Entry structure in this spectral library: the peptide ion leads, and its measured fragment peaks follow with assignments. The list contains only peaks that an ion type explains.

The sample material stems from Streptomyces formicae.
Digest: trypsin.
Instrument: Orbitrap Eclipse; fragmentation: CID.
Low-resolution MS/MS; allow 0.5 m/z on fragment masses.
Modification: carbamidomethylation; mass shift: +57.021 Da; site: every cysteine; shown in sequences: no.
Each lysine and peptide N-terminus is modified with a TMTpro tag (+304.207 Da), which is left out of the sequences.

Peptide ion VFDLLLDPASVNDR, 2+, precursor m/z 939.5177
BEGIN PEAKS
551.32:3 = b2
666.36:16 = b3
740.40:3 = y7-H2O
758.40:100 = y7
759.36:8 = y7 M+1
779.44:7 = b4
873.41:9 = y8
892.60:12 = b5
986.53:5 = y9
1005.59:12 = b6
1120.65:95 = b7
1121.59:10 = b7 M+1
1212.59:14 = y11
1703.91:6 = b13
END PEAKS
ID confidence: high, 99%

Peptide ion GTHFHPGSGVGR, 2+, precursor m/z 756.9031
BEGIN PEAKS
362.17:3 = b1
463.32:7 = b2
582.30:3 = b3-H2O
600.40:20 = b3
629.39:80 = y7
719.47:15 = a4
747.35:23 = b4
748.01:100 = p-H2O(2+)
766.36:29 = y8
856.38:13 = a5
884.44:70 = b5
885.37:10 = b5 M+1
913.47:18 = y9
1050.56:19 = y10
1151.51:7 = y11
1281.64:8 = b10
1338.67:5 = b11
1339.61:4 = b11 M+1
END PEAKS
ID confidence: high, 99%